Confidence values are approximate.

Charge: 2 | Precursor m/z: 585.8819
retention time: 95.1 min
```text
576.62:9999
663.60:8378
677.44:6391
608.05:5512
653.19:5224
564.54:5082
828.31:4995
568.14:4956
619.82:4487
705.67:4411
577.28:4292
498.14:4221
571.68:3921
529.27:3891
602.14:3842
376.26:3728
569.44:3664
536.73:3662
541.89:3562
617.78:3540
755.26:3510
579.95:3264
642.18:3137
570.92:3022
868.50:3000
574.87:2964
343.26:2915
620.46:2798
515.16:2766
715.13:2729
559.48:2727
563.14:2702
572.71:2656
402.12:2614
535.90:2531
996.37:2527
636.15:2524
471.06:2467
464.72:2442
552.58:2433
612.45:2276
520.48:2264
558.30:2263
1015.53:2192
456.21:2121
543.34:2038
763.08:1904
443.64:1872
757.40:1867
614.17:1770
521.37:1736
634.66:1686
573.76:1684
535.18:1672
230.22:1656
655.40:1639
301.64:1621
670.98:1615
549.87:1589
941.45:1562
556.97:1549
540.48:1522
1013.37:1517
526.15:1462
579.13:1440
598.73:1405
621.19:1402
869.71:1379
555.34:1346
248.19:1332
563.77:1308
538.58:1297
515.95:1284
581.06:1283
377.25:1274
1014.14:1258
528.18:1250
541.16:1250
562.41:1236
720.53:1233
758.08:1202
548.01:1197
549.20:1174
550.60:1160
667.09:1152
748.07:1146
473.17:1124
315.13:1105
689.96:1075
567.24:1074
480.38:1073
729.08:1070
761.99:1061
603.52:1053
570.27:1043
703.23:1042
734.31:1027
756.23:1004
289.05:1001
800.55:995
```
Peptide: [TMT6plex]-LLWLLQR
Estimated confidence: 90%
Calculated monoisotopic mass: 1169.7488 Da
Mass error: +0.4 ppm
Share of listed intensity explained: 18%
Bonds covered: 6 of 6
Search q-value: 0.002
Source protein: Leucine-rich repeat and immunoglobulin-like domain-containing nogo receptor-interacting protein 2 (Lingo2, Q3URE9)
Protein's organism: Mus musculus
Precursor neutral mass: 1169.749 Da
Explained peaks:
315.13,a1
343.26,b1
456.21,b2
529.27,y4
576.62,prec-H2O++
614.17,a3
642.18,b3
715.13,y5
755.26,b4
756.23,b4 isotope
828.31,y6
868.50,b5
996.37,b6

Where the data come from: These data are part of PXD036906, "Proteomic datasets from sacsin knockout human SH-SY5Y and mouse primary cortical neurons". Organism(s): Mus musculus. Digestion protease: trypsin. Fragment ions were generated by CID. Low-resolution MS/MS; allow 0.5 m/z on fragment masses.